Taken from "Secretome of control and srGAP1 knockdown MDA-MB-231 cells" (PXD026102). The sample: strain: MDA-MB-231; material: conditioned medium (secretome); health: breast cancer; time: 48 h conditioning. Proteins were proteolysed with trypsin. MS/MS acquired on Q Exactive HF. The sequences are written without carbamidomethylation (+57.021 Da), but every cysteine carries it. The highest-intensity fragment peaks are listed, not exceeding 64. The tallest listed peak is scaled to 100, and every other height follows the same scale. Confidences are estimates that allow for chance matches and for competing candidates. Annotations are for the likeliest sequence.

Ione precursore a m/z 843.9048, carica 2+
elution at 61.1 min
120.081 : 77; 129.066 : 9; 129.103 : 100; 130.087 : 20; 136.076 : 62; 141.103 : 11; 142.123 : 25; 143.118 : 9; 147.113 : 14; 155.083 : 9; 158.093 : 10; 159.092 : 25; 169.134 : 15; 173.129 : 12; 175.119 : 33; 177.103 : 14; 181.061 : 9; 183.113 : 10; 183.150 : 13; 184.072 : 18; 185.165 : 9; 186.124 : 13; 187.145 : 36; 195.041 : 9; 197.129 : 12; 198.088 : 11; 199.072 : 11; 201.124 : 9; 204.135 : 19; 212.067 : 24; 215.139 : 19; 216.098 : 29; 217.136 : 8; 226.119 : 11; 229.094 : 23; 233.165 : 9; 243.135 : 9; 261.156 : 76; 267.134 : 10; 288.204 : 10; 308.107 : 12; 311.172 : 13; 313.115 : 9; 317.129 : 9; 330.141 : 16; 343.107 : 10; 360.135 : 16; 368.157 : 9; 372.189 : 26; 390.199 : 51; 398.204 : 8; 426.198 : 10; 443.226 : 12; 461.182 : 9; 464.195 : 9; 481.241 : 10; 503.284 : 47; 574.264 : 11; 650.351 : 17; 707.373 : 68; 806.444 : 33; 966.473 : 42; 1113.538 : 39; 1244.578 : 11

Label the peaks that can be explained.
147.113: y1 +K, 204.135: y2 +G, 261.156: y3 +G, 390.199: y4 +E, 503.284: y5 +L, 650.351: y6 +F, 707.373: y7 +G, 806.444: y8 +V, 966.473: y9 +C, 1113.538: y10 +F, 1244.578: y11 +M, 215.139: b2 +IT, 443.226: b4 +NN, 574.264: b5 +M, 129.103: y1-18, 130.087: y1-17, 186.124: y2-18, 372.189: y4-18, 197.129: b2-18, 311.172: b3-18, 426.198: b4-17, 187.145: a2, 198.088: int TN-18, 216.098: int TN, 229.094: int NN, 243.135: int LE, 308.107: int FC, 317.129: int CVG, 330.141: int TNN, 360.135: int NNM, 461.182: int TNNM, 464.195: int FCVG, 120.081: Imm-F

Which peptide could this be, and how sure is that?
ITNNMFCVGFLEGGK
Assignment confidence: 99%

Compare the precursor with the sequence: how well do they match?
Error in ppm: +2.7 (calculated m/z 843.9026).

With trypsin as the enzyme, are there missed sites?
Missed sites: 0.